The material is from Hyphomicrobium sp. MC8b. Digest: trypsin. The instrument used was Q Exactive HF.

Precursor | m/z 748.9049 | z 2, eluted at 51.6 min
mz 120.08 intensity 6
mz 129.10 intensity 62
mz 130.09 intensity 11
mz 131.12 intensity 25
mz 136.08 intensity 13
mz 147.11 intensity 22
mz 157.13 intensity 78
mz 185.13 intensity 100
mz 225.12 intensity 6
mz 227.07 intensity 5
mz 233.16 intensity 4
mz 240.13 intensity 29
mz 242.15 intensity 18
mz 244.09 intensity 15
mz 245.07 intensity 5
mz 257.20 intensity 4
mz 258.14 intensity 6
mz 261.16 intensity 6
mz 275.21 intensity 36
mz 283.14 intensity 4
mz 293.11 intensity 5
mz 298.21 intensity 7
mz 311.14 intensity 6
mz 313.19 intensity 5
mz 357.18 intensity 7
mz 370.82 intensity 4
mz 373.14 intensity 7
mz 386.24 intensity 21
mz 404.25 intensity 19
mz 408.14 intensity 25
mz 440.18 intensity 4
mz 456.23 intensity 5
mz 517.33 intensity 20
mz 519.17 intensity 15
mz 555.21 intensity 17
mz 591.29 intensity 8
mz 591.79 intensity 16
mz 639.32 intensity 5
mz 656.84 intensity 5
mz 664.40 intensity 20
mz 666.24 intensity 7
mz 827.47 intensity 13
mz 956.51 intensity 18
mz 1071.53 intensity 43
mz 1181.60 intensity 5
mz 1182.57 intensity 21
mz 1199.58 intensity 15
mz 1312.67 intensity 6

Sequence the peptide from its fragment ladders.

Precursor m/z = 748.9049, charge = 2+, neutral mass = 1495.795 Da.

Start at 19.018 (water plus a proton) and follow the y series from the C-terminus:
y1 147.11: +128.09 = K
y2 275.21: +128.10 = K
y3 404.25: +129.04 = E
y4 517.33: +113.08 = L/I
y5 664.40: +147.07 = F
y6 827.47: +163.07 = Y
y7 956.51: +129.04 = E
y8 1071.53: +115.02 = D
y9 1199.58: +128.05 = Q
y10 1312.67: +113.09 = L/I
End of the y ladder to MH+: 184.13 = tentatively A + L/I, order unknown

b series, reading in from the N-terminus, initial value a proton (1.007):
b2 185.13: +184.12 = tentatively A + L/I, order unknown
b3 298.21: +113.08 = L/I

Reading, N- to C-terminus: <184.12>LQDEYFLEKK (unresolved stretches are given as masses). Any L could be I.

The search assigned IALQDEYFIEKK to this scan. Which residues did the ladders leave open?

184.12 Da is IA, whose residues add up to 184.121.
Total: 1495.792 Da calculated, 1495.795 Da from the precursor.

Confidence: very strong
Explained peaks: 185.13 b2, 157.13 a2, 129.10 y1-H2O, 1071.53 y8, 275.21 y2, 240.13 int(EK-H2O), 408.14 int(DEY), 147.11 y1, 386.24 y3-H2O, 1182.57 y9-NH3, 664.40 y5, 517.33 y4, 404.25 y3, 242.15 int(LQ), 956.51 y7, 555.21 int(DEYF), 591.79 y9-NH3²⁺, 244.09 int(QD), 1199.58 y9, 827.47 y6, 136.08 imm(Y), 130.09 y1-NH3, 591.29 y9-H2O²⁺, 298.21 b3, 373.14 int(QDE), 357.18 int(LQD), 311.14 int(YF), 261.16 int(FI), 1312.67 y10, 258.14 int(EK), 120.08 imm(F), 293.11 int(EY), 1181.60 y9-H2O, 313.19 int(ALQ), 656.84 y10²⁺, 245.07 int(DE), 227.07 int(DE-H2O), 233.16 int(FI-CO), 283.14 int(YF-CO), 440.18 int(EYF), 257.20 y2-H2O